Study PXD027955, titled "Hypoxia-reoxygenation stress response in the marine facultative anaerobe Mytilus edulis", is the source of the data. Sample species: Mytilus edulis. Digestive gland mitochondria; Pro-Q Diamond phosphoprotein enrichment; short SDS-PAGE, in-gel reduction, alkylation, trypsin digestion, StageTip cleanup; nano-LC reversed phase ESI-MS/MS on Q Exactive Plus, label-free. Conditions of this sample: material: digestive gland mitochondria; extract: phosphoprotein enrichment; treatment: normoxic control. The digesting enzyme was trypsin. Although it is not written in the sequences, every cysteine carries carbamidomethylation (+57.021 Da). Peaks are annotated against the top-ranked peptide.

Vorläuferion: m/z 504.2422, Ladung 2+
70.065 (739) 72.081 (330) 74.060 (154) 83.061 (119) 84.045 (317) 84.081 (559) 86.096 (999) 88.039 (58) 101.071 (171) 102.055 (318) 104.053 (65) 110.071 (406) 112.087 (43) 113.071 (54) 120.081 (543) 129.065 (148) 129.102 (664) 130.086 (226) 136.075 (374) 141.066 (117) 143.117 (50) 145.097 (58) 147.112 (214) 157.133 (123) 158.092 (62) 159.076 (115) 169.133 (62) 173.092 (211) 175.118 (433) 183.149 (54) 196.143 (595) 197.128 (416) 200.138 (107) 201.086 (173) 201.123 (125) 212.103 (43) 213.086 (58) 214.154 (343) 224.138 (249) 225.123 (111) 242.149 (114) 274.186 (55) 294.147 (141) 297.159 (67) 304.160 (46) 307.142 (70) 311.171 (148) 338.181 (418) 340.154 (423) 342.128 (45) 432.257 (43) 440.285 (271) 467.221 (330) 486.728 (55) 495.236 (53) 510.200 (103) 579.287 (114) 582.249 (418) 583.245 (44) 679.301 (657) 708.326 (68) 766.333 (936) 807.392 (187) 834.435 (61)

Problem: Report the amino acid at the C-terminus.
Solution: That is arginine (R).

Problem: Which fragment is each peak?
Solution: y1 +R = 175.118, y2 +Y = 338.181, y3 +E = 467.221, y4 +D = 582.249, y5 +P = 679.301, y5^2+ = 340.154, y6 +S = 766.333, b2 +QL = 242.149, y1-NH3 = 158.092, b2-H2O = 224.138, b2-NH3 = 225.123, b3-H2O = 311.171, a1 = 101.071, a2 = 214.154, precursor-H2O^2+ = 495.236, LS internal = 201.123, PD internal = 213.086, PDE internal = 342.128, imm. P = 70.065, imm. E-H2O = 84.045, imm. L/I = 86.096, imm. D = 88.039, imm. E = 102.055, imm. R-NH3 = 112.087, imm. Y = 136.075

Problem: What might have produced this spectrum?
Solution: QLSPDEYR 99%